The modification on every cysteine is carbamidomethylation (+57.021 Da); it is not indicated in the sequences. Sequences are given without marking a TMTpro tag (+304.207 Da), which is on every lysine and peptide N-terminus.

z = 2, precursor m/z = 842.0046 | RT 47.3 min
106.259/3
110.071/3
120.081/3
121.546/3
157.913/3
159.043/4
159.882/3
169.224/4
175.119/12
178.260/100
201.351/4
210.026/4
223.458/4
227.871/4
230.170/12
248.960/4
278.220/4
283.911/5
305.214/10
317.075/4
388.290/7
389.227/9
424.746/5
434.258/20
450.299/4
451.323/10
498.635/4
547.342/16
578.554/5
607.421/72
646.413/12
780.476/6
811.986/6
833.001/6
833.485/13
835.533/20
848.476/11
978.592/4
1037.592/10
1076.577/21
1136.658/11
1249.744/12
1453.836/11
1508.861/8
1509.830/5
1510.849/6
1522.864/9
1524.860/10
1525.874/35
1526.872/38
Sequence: ELVSDLDKR
Estimated confidence: almost certain, 99%
PTMs: only the fixed ones
Taxon: Mus musculus
Precursor neutral mass: 1681.995 Da
Assigned peaks:
106.259/3 ?
110.071/3 ?
120.081/3 ?
121.546/3 ?
157.913/3 ?
159.043/4 ?
159.882/3 ?
169.224/4 ?
175.119/12 y1
178.260/100 ?
201.351/4 ?
210.026/4 ?
223.458/4 ?
227.871/4 ?
230.170/12 ?
248.960/4 ?
278.220/4 ?
283.911/5 ?
305.214/10 intact tag
317.075/4 ?
388.290/7 ?
389.227/9 ?
424.746/5 ?
434.258/20 b1
450.299/4 ?
451.323/10 ?
498.635/4 ?
547.342/16 b2
578.554/5 ?
607.421/72 y2
646.413/12 b3
780.476/6 ?
811.986/6 ?
833.001/6 prec-H2O^2
833.485/13 prec-NH3^2
835.533/20 y4
848.476/11 b5
978.592/4 ?
1037.592/10 y6
1076.577/21 b7
1136.658/11 y7
1249.744/12 y8
1453.836/11 ?
1508.861/8 ?
1509.830/5 ?
1510.849/6 ?
1522.864/9 ?
1524.860/10 ?
1525.874/35 ?
1526.872/38 ?

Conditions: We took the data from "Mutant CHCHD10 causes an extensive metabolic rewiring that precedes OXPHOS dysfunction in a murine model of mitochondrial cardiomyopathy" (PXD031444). Source species: Mus musculus. Sample conditions: material: heart. The protease used was trypsin. Mass spectrometer Orbitrap Fusion Lumos, fragmentation HCD.